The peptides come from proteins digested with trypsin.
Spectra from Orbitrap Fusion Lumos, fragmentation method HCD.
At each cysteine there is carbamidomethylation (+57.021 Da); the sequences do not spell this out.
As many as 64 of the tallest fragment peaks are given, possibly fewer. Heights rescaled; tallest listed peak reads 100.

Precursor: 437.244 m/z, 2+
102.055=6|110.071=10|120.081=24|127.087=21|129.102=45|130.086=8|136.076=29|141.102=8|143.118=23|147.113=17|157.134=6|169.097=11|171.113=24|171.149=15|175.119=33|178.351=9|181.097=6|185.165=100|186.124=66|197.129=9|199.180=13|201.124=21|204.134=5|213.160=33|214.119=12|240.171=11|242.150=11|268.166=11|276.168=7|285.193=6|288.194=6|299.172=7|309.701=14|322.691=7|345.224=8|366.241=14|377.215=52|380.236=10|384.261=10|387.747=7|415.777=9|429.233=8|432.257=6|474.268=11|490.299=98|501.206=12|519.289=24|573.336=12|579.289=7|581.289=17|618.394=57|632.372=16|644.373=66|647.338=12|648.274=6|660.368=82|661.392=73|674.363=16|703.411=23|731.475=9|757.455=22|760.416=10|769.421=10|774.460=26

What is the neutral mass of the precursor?
Applying (m/z − 1.00728) × 2 yields 872.473 Da.

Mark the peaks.
175.119 y1, 345.224 y3, 474.268 y4, 573.336 y5, 660.368 y6, 214.119 b2, 186.124 a2, 102.055 imm E

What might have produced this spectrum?
NVSVELGR, probability 0.99